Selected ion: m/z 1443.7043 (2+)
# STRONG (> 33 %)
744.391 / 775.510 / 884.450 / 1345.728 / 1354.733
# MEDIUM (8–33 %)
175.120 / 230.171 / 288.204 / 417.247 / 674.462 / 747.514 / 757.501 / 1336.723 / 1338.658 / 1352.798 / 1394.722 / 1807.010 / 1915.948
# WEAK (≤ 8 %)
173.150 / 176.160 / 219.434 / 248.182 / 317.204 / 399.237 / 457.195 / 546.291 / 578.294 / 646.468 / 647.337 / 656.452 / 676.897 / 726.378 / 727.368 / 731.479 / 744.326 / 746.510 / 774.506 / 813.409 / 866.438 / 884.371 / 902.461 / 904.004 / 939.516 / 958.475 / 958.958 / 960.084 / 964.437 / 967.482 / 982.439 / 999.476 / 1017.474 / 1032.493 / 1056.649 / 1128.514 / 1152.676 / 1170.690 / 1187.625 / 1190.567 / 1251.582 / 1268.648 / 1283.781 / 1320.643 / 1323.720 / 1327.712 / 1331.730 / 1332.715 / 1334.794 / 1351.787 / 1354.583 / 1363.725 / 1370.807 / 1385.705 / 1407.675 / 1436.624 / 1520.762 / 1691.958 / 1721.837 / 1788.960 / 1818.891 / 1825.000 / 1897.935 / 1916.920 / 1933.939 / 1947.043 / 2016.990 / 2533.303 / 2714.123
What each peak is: 175.120 (y1) | 230.171 (whole tag) | 288.204 (y2) | 317.204 (b1) | 399.237 (y3-18) | 417.247 (y3) | 457.195 (int PTEE) | 546.291 (y4) | 646.468 (a2) | 647.337 (y5) | 656.452 (b2-18) | 674.462 (b2) | 726.378 (y6-18) | 727.368 (y6-17) | 744.391 (y6) | 747.514 (a3) | 757.501 (b3-18) | 775.510 (b3) | 813.409 (y7-98) | 884.450 (y8-98) | 904.004 (b13-98^2) | 999.476 (y9-98) | 1056.649 (b6) | 1128.514 (y10-98) | 1152.676 (b7-18) | 1170.690 (b7) | 1283.781 (b8) | 1338.658 (y12-98) | 1352.798 (b9-98) | 1394.722 (prec-98^2) | 1436.624 (y12) | 1807.010 (b13-98)
Proposed sequence: (tmt)-SK(tmt)TPPSNLS(ph)PIEDAS(ph)PTEELR, 0.99
PTMs: a TMT 6/10/11-plex tag on the N-terminus, a TMT 6/10/11-plex tag on K2, phosphorylation on S9 and phosphorylation on S15
Molecular formula: C112[13C]8H200N28[15N]2O47P2
Monoisotopic mass: 2885.3866 Da
Mass error: +2.6 ppm
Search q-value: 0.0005
From protein: Protein bassoon (Bsn, O88737)
Location: 1100-1120
Observed mass: 2885.394 Da

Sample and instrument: Biological source: Mus musculus. Recorded for this sample: method: TMT labelled, phosphopeptide enrichment, LC-MS/MS. The digestion used trypsin. Precursor fragmentation: HCD.